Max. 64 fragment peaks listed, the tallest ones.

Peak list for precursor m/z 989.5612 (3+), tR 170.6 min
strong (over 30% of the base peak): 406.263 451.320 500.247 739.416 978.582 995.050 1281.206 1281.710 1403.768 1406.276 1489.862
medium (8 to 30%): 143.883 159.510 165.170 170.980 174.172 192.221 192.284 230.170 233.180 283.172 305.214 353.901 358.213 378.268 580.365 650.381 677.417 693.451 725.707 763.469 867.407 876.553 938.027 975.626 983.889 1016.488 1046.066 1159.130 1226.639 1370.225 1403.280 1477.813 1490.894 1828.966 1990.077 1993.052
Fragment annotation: 451.32 -> y1 +K(tmtpro), 580.37 -> y2 +E, 693.45 -> y3 +I, 978.58 -> y6 +PST, 1477.81 -> y10, 739.42 -> y10++, 1046.07 -> y16++, 1281.21 -> y20++, 406.26 -> b1 +(tmtpro)-T, 650.38 -> b3 +PF, 763.47 -> b4 +L, 876.55 -> b5 +L, 975.63 -> b6 +V, 1489.86 -> b11, 995.05 -> b15++, 378.27 -> a1, 983.89 -> precursor-NH3+++, 358.21 -> PFL internal, 500.25 -> DLRD internal, 305.21 -> intact tag, 1281.71 -> y20++ M+1
First choice: (tmtpro)-TPFLLVGTQIDLRDDPSTIEK(tmtpro) (99%)
PTMs: a TMTpro tag on the N-terminus and a TMTpro tag on K21; Molecular formula: C121[13C]14H222N28[15N]4O41; Calculated monoisotopic mass: 2965.6621 Da; Precursor error: -0.1 ppm; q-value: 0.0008; From protein: Cell division control protein 42 homolog (CDC42, P60953); Neutral mass: 2965.662 Da

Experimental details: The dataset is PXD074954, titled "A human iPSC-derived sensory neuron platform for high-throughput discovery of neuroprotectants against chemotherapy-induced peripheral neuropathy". Sample species: Homo sapiens. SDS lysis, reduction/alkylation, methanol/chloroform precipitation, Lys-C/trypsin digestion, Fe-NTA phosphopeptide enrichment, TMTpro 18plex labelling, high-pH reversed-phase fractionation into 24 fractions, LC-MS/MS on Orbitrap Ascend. Recorded for this sample: run type: fraction series; extract: Fe-NTA phosphopeptide enrichment; fraction: 1. Peptides were generated by digestion with trypsin. Fragmentation was carried out by HCD, with Orbitrap Ascend as the instrument.